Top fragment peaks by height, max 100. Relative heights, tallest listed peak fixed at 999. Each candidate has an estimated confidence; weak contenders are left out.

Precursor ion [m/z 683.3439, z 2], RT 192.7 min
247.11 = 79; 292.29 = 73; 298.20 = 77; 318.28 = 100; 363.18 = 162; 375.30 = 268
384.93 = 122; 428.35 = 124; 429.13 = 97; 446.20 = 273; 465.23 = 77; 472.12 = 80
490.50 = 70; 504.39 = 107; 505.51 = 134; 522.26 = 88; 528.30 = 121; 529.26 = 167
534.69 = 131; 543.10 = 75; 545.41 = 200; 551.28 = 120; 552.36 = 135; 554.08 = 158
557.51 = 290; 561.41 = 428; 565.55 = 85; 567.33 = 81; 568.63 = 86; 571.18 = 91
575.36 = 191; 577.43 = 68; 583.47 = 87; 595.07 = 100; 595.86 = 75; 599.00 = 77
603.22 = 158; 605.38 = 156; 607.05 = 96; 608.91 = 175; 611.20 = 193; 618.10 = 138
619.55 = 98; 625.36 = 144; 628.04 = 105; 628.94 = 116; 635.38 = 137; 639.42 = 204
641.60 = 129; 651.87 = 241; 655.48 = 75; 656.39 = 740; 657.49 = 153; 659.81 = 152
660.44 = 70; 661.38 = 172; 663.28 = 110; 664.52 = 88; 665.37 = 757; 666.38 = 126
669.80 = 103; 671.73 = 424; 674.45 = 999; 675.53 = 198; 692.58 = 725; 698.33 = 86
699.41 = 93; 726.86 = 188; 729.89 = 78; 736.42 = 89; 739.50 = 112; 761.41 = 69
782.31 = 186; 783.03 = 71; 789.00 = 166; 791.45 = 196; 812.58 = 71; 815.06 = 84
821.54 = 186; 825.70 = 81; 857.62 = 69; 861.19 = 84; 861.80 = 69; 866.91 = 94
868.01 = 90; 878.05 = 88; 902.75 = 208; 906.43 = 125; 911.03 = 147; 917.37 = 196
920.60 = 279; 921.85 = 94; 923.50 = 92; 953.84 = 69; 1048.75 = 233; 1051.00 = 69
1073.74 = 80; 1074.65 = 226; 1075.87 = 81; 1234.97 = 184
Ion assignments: b3 = 292.29 | y2 = 318.28 | y3-18 = 428.35 | y4 = 545.41 | b6 = 575.36 | b7-18 = 656.39 | b7-18 isotope = 657.49 | y5 = 692.58 | y6 = 791.45 | b8 = 821.54 | b9 = 920.60 | y9 = 1074.65
Interpretation: GFSPADVFVQWL
ID confidence: very strong, 99%
Could also be: none
Modifications: none
Theoretical neutral mass: 1364.6765 Da
Precursor mass error: -2.4 ppm
Backbone bonds with an ion: 6 of 11
Observed mass: 1364.673 Da
Termini: one end was not made by the enzyme

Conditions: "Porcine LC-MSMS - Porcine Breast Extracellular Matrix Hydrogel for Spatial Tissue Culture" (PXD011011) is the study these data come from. Sample source (organism): Sus scrofa domesticus. Recorded for this sample: material: decellularized breast fatty tissue extracellular matrix. Digest: trypsin. Spectrometer: LTQ Orbitrap Elite. Fragment tolerance: 0.5 m/z.